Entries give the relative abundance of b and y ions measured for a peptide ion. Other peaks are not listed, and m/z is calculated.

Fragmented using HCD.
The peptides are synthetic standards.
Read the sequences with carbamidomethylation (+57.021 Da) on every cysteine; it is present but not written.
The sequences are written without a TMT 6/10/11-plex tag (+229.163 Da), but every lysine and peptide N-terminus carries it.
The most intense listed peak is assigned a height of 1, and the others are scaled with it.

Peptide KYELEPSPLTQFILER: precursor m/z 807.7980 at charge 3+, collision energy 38
175.1190: 0.27 [y1] | 294.2177: 0.08 [b1 2+] | 304.1616: 0.05 [y2] | 375.7494: 0.07 [b2 2+] | 417.2456: 0.09 [y3] | 440.2707: 1.00 [b3 2+] | 496.8127: 0.37 [b4 2+] | 530.3297: 0.09 [y4]
558.8242: 0.09 [y9 2+] | 561.3340: 0.93 [b5 2+] | 587.4281: 0.11 [b1] | 609.8604: 0.24 [b6 2+] | 650.8666: 0.02 [y11 2+] | 653.3764: 0.28 [b7 2+] | 677.3981: 0.13 [y5] | 701.9028: 0.02 [b8 2+]
750.4915: 0.04 [b2] | 758.4448: 0.08 [b9 2+] | 805.4567: 0.12 [y6] | 808.9686: 0.05 [b10 2+] | 872.9979: 0.04 [b11 2+] | 879.5340: 0.16 [b3] | 906.5043: 0.26 [y7] | 946.5321: 0.01 [b12 2+]
992.6181: 0.09 [b4] | 1019.5884: 0.09 [y8] | 1116.6411: 0.23 [y9] | 1121.6606: 0.18 [b5] | 1124.1375: 0.02 [b15 2+] | 1203.6732: 0.10 [y10] | 1300.7260: 0.30 [y11] | 1305.7455: 0.03 [b7]
1429.7686: 0.03 [y12] | 1542.8527: 0.02 [y13]

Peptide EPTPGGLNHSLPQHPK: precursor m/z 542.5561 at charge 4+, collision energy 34
237.1679: 0.22 [y2 2+] | 305.6974: 0.10 [y3 2+] | 359.2128: 0.12 [b1] | 376.2757: 0.15 [y1] | 391.5628: 0.05 [y8 3+] | 418.2530: 0.09 [y5 2+] | 429.5771: 0.03 [y9 3+] | 456.2656: 0.02 [b2]
473.3285: 1.00 [y2] | 474.7950: 0.05 [y6 2+] | 518.3110: 0.07 [y7 2+] | 537.6370: 0.07 [y13 3+] | 557.3132: 0.18 [b3] | 565.6319: 0.05 [b14 3+] | 566.8011: 0.07 [b9 2+] | 586.8405: 0.08 [y8 2+]
610.3171: 0.14 [b10 2+] | 643.8620: 0.06 [y9 2+] | 666.8591: 0.22 [b11 2+] | 700.4040: 0.02 [y10 2+] | 711.3875: 0.02 [b5] | 715.3855: 0.04 [b12 2+] | 757.4255: 0.03 [y12 2+] | 768.4089: 0.11 [b6]
779.4148: 0.26 [b13 2+] | 805.9518: 0.03 [y13 2+] | 835.4988: 0.06 [y5] | 847.9442: 0.02 [b14 2+] | 881.4930: 0.04 [b7] | 995.5359: 0.07 [b8] | 1332.7109: 0.01 [b11]

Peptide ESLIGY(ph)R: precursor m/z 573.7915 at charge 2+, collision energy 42
175.1190: 0.86 [y1] | 359.2128: 0.46 [b1] | 418.1486: 0.07 [y2] | 446.2448: 0.71 [b2] | 475.1701: 0.26 [y3] | 559.3289: 1.00 [b3] | 588.2542: 0.22 [y4] | 672.4130: 0.31 [b4]
701.3382: 0.13 [y5] | 729.4344: 0.34 [b5] | 788.3702: 0.39 [y6]

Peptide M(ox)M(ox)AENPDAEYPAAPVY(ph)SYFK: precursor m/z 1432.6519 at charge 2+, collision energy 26
376.2757: 0.55 [y1] | 523.3442: 0.20 [y2] | 686.4075: 0.14 [y3] | 724.3207: 0.31 [b4] | 773.4395: 0.16 [y4] | 838.3636: 0.64 [b5] | 935.4164: 0.06 [b6] | 1016.4692: 0.15 [y5]
1050.4434: 0.62 [b7] | 1121.4805: 0.15 [b8] | 1212.5903: 1.00 [y7] | 1250.5231: 0.38 [b9] | 1283.6274: 0.32 [y8] | 1354.6646: 0.13 [y9] | 1413.5864: 0.71 [b10] | 1451.7173: 0.90 [y10]
1581.6763: 0.13 [b12] | 1614.7806: 0.22 [y11] | 1652.7134: 0.30 [b13] | 1814.8604: 0.24 [y13]